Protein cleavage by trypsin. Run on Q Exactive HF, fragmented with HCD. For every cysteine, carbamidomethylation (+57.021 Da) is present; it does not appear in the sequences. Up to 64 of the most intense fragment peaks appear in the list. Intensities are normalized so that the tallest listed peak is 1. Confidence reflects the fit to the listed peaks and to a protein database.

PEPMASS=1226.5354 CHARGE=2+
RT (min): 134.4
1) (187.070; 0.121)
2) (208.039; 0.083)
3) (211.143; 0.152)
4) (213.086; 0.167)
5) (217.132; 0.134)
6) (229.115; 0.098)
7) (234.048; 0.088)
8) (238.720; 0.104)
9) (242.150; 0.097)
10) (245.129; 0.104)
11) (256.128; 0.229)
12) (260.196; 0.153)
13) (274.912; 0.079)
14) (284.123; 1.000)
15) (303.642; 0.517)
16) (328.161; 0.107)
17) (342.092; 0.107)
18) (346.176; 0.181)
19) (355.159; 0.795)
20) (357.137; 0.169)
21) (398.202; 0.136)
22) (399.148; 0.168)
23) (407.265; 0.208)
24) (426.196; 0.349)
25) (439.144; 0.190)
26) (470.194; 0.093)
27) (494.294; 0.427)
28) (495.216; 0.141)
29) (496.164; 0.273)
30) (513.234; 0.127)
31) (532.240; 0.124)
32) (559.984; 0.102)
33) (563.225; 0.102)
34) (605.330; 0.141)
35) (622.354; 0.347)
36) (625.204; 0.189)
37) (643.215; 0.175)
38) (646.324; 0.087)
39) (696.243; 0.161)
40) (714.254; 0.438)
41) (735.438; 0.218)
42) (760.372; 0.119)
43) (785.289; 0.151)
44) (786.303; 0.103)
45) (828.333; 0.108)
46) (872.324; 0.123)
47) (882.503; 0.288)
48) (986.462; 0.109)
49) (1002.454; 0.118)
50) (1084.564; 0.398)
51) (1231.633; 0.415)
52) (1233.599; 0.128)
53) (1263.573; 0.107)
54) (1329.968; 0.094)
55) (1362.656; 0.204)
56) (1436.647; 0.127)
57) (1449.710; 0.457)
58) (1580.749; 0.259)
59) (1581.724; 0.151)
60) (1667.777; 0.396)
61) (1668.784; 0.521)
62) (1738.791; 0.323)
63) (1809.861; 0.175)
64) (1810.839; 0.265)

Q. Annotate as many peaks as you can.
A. y2 +LK (260.196) | y3 +F (407.265) | y4 +S (494.294) | y5 +Q (622.354) | y6 +L (735.438) | y7 +F (882.503) | y9 +SD (1084.564) | y10 +F (1231.633) | y11 +M (1362.656) | y12 +S (1449.710) | y13 +M (1580.749) | y14 +S (1667.777) | y15 +A (1738.791) | y16 +A (1809.861) | b6 (643.215) | b7 +A (714.254) | b8 +A (785.289) | b9 +S (872.324) | y5-NH3 (605.330) | b3-H2O (342.092) | b4-H2O (439.144) | b5-H2O (496.164) | b6-H2O (625.204) | b7-H2O (696.243) | int. GE (187.070) | int. DP (213.086) | int. LQ (242.150) | int. PGE (284.123) | int. PGEA (355.159) | int. DPGE (399.148) | int. PGEAA (426.196) | y14 iso1 (1668.784)

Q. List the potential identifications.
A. EDDPGEAASMSMFSDFLQSFLK
Reliability: 0.99

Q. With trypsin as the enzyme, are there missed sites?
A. Zero.